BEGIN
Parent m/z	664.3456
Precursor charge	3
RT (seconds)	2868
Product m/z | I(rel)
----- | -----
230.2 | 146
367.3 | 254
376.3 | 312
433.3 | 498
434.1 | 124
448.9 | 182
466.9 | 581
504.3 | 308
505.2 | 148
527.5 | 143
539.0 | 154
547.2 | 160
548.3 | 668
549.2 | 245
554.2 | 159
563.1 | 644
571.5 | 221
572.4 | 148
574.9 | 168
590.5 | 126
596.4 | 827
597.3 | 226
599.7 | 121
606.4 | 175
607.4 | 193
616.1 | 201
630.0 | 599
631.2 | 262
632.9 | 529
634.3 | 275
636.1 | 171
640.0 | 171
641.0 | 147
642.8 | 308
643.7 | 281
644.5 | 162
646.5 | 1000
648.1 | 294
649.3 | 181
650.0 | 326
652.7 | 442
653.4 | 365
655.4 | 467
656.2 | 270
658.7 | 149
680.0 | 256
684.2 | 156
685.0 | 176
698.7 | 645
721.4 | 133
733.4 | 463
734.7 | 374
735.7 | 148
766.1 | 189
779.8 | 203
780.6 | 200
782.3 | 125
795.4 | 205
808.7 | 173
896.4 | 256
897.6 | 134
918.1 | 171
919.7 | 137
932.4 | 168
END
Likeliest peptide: [TMT6plex]-GYPTFHYYHYGK[TMT6plex] - secure, 99%
Mods: a TMT 6/10/11-plex tag on the N-terminus and a TMT 6/10/11-plex tag on K12; Backbone bonds with an ion: 9 of 11; Source protein: Protein disulfide-isomerase A5 (PDIA5, Q14554); Protein positions: 472-483; Neutral mass: 1990.015 Da; Order taken from the database: G1-P3
Ion assignments:
- 376.3: y1+
- 433.3: y2+
- 596.4: y3+
- 733.4: y4+
- 367.3: y4++
- 896.4: y5+
- 547.2: b3+
- 648.1: b4+
- 795.4: b5+
- 932.4: b6+
- 466.9: b6++
- 548.3: b7++
- 630.0: b8++
- 698.7: b9++
- 779.8: b10++
- 808.7: b11++
- 448.9: y5++ or y8+++
- 434.1: y2+ isotope
- 597.3: y3+ isotope
- 897.6: y5+ isotope

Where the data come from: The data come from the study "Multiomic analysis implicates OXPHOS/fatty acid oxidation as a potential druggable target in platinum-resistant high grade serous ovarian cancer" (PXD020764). Organism(s): Homo sapiens. Experimental condition: material: cells; health: high grade serous ovarian cancer; extract: acetyl-lysine peptide enrichment (acetylome); multiplexed conditions: cell line pairs (platinum-sensitive and resistant), carboplatin 8 h, 24 h or vehicle, plus bridge channel. Digestion of the proteins employed trypsin. Acquired on Orbitrap Fusion with CID. Fragment m/z values are accurate only to about 0.5.